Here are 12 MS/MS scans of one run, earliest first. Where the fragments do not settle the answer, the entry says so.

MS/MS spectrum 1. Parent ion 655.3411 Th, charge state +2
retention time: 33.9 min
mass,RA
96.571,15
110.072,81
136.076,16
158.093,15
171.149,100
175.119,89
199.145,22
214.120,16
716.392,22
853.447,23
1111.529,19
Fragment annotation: 110.072 Imm-H; 158.093 y1-NH3+; 171.149 a2+; 175.119 y1+; 199.145 b2+; 716.392 y6+; 853.447 y7+; 1111.529 y9+
Candidate: VVEEHVEELAR 90%
Explained intensity: 89%

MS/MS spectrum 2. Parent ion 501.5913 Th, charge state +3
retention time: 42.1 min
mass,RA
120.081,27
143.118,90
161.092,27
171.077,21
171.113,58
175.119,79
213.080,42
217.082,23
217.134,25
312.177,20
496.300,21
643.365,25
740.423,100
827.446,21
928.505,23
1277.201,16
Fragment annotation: 120.081 Imm-F; 143.118 a2+; 171.113 b2+; 175.119 y1+; 217.082 SE internal; 312.177 y2+; 496.300 y4+; 643.365 y5+; 740.423 y6+; 827.446 y7+; 928.505 y8+
Candidate: VATSSETSPFALHR 99%
Explained intensity: 79%

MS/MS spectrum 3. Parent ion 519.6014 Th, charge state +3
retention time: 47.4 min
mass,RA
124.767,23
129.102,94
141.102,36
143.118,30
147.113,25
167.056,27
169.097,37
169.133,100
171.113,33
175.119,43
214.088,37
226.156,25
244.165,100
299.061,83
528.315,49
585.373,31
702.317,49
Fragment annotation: 129.102 y1-H2O+; 147.113 y1+; 226.156 y2-H2O+; 244.165 y2+; 528.315 y5+; 702.317 b6+
Candidate: KWQSGDMPVGINPK 90%
Explained intensity: 42%

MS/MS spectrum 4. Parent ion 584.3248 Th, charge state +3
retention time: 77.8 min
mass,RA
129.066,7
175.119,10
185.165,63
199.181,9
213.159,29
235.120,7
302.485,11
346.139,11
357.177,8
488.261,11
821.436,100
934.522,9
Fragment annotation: 129.066 GA internal; 175.119 y1+; 185.165 a2+; 213.159 b2+; 235.120 PH internal; 357.177 IGAD internal; 488.261 y5+; 821.436 y8+; 934.522 y9+
Candidate: VLIGADTFLPHVNGAAR 90%
Explained intensity: 89%

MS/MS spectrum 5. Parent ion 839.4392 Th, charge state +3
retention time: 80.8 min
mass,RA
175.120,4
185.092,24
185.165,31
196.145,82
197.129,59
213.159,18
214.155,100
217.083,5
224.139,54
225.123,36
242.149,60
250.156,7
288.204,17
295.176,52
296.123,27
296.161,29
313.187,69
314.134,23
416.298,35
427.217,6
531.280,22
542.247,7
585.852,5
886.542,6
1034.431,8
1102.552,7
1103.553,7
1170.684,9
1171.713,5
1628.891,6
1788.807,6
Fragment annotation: 185.092 PS internal; 185.165 LV-CO internal; 213.159 LV internal; 214.155 a2+; 217.083 SE internal; 224.139 b2-H2O+; 225.123 b2-NH3+; 242.149 b2+; 295.176 b3-H2O+; 296.123 PSE-H2O internal; 296.161 b3-NH3+; 313.187 b3+; 314.134 PSE internal; 416.298 y3+; 427.217 PSEL internal; 542.247 PSELD internal; 585.852 y9++; 886.542 y7+; 1102.552 b10+; 1103.553 b10+ M+1; 1170.684 y9+
Candidate: QLAPSELDTFEDQRLVEELRK 90%
Explained intensity: 74% | Protein: Large ribosomal subunit protein uL29 (rpmC, A0A147EWG0) | Protein positions: 7-27

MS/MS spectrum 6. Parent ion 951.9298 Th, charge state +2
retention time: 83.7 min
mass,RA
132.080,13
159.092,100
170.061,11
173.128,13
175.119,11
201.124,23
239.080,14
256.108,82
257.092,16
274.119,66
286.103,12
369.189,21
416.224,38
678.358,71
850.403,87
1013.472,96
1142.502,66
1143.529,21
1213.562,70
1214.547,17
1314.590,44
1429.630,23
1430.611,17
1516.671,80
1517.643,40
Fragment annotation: 159.092 Imm-W; 173.128 SI-CO internal; 175.119 y1+; 201.124 SI internal; 256.108 b2-H2O+; 274.119 b2+; 369.189 b3-H2O+; 416.224 y4+; 678.358 y6+; 850.403 y8+; 1013.472 y9+; 1142.502 y10+; 1213.562 y11+; 1314.590 y12+; 1429.630 y13+; 1516.671 y14+
Candidate: WSISDTAEYGDYVSGPR 99%
Explained intensity: 85% | Protein: Ketol-acid reductoisomerase (NADP(+)) (ilvC, A0A147F7R1) | Protein positions: 249-265

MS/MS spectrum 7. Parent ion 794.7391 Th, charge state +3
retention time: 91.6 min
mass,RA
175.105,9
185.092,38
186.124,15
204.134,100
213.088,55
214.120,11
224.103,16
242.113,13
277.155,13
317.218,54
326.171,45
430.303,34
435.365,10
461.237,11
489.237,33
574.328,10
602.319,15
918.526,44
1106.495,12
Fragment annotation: 185.092 PD-CO internal; 186.124 y2-H2O+; 204.134 y2+; 213.088 PD internal; 277.155 LY internal; 317.218 y3+; 326.171 PDL internal; 430.303 y4+; 489.237 PDLY internal; 602.319 PDLYL internal; 918.526 y8+
Candidate: VGTTFAC[+57.0215]DREEVVPDLYLLGK 60%

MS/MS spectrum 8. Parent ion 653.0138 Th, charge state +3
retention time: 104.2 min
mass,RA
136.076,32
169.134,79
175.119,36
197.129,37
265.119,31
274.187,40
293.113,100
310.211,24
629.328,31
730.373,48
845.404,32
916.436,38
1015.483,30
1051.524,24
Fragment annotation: 136.076 Imm-Y; 169.134 VP-CO internal; 175.119 y1+; 197.129 VP internal; 265.119 a2+; 274.187 y2+; 293.113 b2+; 310.211 PVL internal; 629.328 y5+; 730.373 y6+; 845.404 y7+; 916.436 y8+
Candidate: YEVPVLAGIVADTPEEVR 90%
Explained intensity: 91%

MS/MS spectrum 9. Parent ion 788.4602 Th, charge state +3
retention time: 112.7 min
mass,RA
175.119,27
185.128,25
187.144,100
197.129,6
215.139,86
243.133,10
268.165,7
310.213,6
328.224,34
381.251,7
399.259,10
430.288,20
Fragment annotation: 175.119 y1+; 185.128 LA internal; 187.144 a2+; 197.129 b2-H2O+; 215.139 b2+; 243.133 LE internal; 310.213 b3-H2O+; 328.224 b3+; 381.251 b4-H2O+; 399.259 b4+; 430.288 y3+
Candidate: TLLALESSPTPVLGLVLNDVRR 60%

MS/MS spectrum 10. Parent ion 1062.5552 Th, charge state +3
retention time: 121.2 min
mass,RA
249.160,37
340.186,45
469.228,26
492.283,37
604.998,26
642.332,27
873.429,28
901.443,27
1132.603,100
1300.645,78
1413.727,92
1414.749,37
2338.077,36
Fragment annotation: 249.160 a2+; 340.186 PIE internal; 469.228 PIEE internal; 492.283 y4+; 901.443 b8+; 1132.603 y10+; 1300.645 b12+; 1413.727 b13+
Candidate: IYTLSEGHITGQLPIEEATPEALMVLMTK 60%

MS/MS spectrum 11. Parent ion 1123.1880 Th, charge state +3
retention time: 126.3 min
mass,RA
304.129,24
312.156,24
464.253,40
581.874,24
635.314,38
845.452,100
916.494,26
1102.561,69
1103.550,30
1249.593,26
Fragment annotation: 312.156 PDV internal; 464.253 y4+; 635.314 y6+; 845.452 y8+; 916.494 y9+; 1102.561 y11+
Candidate: LGYSAYFPLPDVAFDDM[+15.9949]EAFGEAPIGNGPYK 60%

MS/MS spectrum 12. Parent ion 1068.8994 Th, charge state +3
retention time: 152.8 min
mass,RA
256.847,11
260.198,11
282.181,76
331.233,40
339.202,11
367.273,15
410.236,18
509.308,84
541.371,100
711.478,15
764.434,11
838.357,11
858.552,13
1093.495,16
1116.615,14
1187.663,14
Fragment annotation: 260.198 y2+; 282.181 APL internal; 331.233 y3+; 339.202 GAPL internal; 509.308 b6+; 541.371 y5+; 711.478 y7+; 764.434 b9+; 858.552 y8+; 1116.615 y10+; 1187.663 y11+
Candidate: VGAPLAPGTPGPVDGADEVVAFAEEFGLPIAIK 90%
Explained intensity: 85%

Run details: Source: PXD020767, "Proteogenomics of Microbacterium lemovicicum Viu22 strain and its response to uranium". Sample: Microbacterium sp. LEw-1055. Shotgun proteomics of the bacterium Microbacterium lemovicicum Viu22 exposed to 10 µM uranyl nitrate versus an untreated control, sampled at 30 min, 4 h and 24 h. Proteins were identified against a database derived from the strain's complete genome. Sample details: strain: Viu22. Peptides were produced with trypsin as the protease. Tandem mass spectra were obtained on Q Exactive HF.